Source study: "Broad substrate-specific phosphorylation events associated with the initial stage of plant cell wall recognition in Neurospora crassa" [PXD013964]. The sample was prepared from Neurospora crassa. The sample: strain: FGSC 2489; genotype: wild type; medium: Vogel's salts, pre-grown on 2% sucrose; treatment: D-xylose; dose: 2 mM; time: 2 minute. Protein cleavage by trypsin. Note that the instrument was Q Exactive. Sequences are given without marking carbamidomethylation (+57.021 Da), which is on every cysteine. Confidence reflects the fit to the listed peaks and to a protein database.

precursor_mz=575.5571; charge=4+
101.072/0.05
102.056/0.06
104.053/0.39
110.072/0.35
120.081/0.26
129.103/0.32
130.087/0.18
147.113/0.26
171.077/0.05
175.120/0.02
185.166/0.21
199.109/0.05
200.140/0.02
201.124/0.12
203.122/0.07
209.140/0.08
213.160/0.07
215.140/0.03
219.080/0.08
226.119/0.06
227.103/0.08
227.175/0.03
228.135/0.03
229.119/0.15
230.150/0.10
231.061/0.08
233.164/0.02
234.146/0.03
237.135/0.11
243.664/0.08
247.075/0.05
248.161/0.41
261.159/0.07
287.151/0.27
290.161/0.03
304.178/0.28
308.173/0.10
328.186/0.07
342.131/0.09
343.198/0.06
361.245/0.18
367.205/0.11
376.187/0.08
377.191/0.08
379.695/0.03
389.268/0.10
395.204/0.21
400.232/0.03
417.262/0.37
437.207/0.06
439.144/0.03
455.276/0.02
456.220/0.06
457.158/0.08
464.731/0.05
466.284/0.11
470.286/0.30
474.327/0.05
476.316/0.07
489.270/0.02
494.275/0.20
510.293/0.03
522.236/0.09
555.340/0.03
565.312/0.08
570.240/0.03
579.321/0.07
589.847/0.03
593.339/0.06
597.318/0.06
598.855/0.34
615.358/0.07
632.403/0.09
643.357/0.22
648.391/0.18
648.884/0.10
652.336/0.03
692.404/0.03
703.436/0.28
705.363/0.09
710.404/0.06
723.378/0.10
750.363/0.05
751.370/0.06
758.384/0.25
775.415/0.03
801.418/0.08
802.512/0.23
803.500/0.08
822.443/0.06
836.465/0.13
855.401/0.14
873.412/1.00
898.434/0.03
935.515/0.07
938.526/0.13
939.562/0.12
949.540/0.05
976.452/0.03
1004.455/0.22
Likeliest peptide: FRLPEDDMVSGLHVASAILTK - 99%
Chemical formula: C102H167N27O31S
Theoretical neutral mass: 2298.2042 Da
Precursor error: -2.1 ppm
Share of listed intensity explained: 70%
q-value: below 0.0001
Source protein: NADH-cytochrome b5 reductase 2 (mcr-1, Q7SFY2)
Location: 114-134
Species: Neurospora crassa
Stretches of unproven order: F1-R2, P4-E5, G11-L12, S16-A17
Marked peaks:
m/z 147.113: y1
m/z 248.161: y2
m/z 361.245: y3
m/z 474.327: y4
m/z 632.403: y6
m/z 703.436: y7
m/z 802.512: y8
m/z 939.562: y9
m/z 470.286: y9^2
m/z 555.340: y11^2
m/z 598.855: y12^2
m/z 648.391: y13^2
m/z 304.178: b2
m/z 417.262: b3
m/z 643.357: b5
m/z 758.384: b6
m/z 379.695: b6^2
m/z 873.412: b7
m/z 437.207: b7^2
m/z 1004.455: b8
m/z 129.103: y1-18
m/z 130.087: y1-17
m/z 230.150: y2-18
m/z 589.847: y12-18^2
m/z 287.151: b2-17
m/z 400.232: b3-17
m/z 855.401: b7-18
m/z 389.268: a3
m/z 615.358: a5
m/z 976.452: a8
m/z 199.109: int. PE-28
m/z 209.140: int. HV-28
m/z 215.140: int. LT
m/z 219.080: int. DM-28
m/z 227.103: int. PE
m/z 227.175: int. IL
m/z 231.061: int. DD
m/z 237.135: int. HV
m/z 247.075: int. DM
m/z 308.173: int. GLH
m/z 342.131: int. PED
m/z 343.198: int. ASAI
m/z 395.204: int. SGLH
m/z 457.158: int. PEDD
m/z 102.056: imm E
m/z 104.053: imm M
m/z 110.072: imm H
m/z 120.081: imm F